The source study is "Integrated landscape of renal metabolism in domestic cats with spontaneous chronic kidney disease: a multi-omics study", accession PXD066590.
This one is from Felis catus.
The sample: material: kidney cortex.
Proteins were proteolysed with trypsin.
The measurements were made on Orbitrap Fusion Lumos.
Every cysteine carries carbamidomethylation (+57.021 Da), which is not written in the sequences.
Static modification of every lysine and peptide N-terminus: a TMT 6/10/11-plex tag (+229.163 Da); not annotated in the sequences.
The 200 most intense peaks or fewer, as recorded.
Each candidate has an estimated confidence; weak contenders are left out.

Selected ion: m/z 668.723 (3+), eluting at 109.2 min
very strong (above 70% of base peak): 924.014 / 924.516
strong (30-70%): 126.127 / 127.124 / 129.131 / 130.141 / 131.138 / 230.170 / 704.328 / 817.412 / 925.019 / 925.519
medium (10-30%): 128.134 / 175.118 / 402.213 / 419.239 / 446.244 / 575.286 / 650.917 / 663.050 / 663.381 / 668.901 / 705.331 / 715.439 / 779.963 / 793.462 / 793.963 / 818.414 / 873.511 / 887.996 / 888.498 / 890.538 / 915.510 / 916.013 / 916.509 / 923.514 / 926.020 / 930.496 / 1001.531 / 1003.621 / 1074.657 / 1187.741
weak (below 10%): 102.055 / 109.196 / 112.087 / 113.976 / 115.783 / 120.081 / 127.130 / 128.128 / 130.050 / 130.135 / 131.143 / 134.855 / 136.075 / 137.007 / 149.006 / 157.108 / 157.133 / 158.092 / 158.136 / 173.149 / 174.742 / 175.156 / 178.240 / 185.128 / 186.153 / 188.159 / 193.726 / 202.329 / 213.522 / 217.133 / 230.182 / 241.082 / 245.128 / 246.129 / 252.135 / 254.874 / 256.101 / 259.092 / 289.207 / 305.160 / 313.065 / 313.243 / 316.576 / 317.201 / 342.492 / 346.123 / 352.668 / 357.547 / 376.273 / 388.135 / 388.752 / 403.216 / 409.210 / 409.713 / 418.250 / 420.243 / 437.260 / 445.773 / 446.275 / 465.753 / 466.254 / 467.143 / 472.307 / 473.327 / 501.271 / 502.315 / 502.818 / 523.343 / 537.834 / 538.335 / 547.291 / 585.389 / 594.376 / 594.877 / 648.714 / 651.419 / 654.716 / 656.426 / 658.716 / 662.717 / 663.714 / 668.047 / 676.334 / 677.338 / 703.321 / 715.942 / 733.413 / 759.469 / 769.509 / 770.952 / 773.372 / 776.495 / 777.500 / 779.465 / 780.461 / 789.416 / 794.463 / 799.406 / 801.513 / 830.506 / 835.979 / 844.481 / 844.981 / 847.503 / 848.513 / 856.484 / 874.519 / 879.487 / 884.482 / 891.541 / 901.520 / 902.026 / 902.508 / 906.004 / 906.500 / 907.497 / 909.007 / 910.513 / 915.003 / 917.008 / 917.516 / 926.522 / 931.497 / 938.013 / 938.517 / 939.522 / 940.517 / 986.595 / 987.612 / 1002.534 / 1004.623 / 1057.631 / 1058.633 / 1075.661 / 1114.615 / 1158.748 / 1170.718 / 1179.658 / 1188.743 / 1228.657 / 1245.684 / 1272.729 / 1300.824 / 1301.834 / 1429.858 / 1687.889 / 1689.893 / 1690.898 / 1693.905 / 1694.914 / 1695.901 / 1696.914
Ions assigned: imm. E (102.055), imm. R-NH3 (112.087), imm. F (120.081), reporter ion (126.127), reporter ion (127.124), reporter ion (127.130), reporter ion (128.128), reporter ion (128.134), reporter ion (129.131), reporter ion (130.135), reporter ion (130.141), reporter ion (131.138), reporter ion (131.143), y1-H2O (157.108), LA-CO internal (157.133), y1-NH3 (158.092), y1 (175.118), LA internal (185.128), PF-CO internal (217.133), whole tag (230.170), EE-H2O internal (241.082), PF internal (245.128), PF internal isotope (246.129), EE internal (259.092), a1 (289.207), y2-NH3 (305.160), b1 (317.201), EEE internal (388.135), y4++ (388.752), y3-NH3 (402.213), y3-NH3 isotope (403.216), a2 (418.250), y3 (419.239), y3 isotope (420.243), y5-NH3++ (437.260), y5++ (445.773), b2 (446.244), y5++ isotope (446.275), NK internal (472.307), y6++ (502.315), y6++ isotope (502.818), y7++ (537.834), y7++ isotope (538.335), a3 (547.291), b3 (575.286), INK internal (585.389), y8++ (594.376), y8++ isotope (594.877), y9++ (650.917), y9++ isotope (651.419), AINK internal (656.426), precursor-H2O+++ (662.717), precursor-NH3+++ (663.050), precursor-NH3+++ isotope (663.381), precursor-NH3+++ 2nd isotope (663.714), a4 (676.334), a4 isotope (677.338), b4 (704.328), b4 isotope (705.331), y10++ (715.439), y10++ isotope (715.942), y4-NH3 (759.469), y11-H2O++ (770.952), y4 (776.495), y4 isotope (777.500), y11++ (779.963), y11++ isotope (780.461), a5 (789.416), b10++ (793.462), b10++ isotope (793.963), b10++ 2nd isotope (794.463), b5-H2O (799.406), b5 (817.412), b5 isotope (818.414), y12++ (844.481), y12++ isotope (844.981), y5-NH3 (873.511), y5-NH3 isotope (874.519), y5 (890.538), y5 isotope (891.541), b6 (930.496), b6 isotope (931.497), y6-NH3 (986.595), b7 (1001.531), b7 isotope (1002.534), y6 (1003.621), y6 isotope (1004.623), y7-NH3 (1057.631), y7-NH3 isotope (1058.633), y7 (1074.657), y7 isotope (1075.661), b8 (1114.615), y8-NH3 (1170.718), y8 (1187.741), y8 isotope (1188.743), b9 (1228.657), y9 (1300.824), y9 isotope (1301.834), y10 (1429.858)
Shortlist: {"SEEEILAINKPFR": "99%"}
Mods: only the fixed ones
Formula: C85[13C]8H152N20[15N]2O26
Intensity explained: 60%
Bonds covered: 11 of 12
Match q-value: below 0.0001
Species: Felis catus
Order taken from the database: P11-F12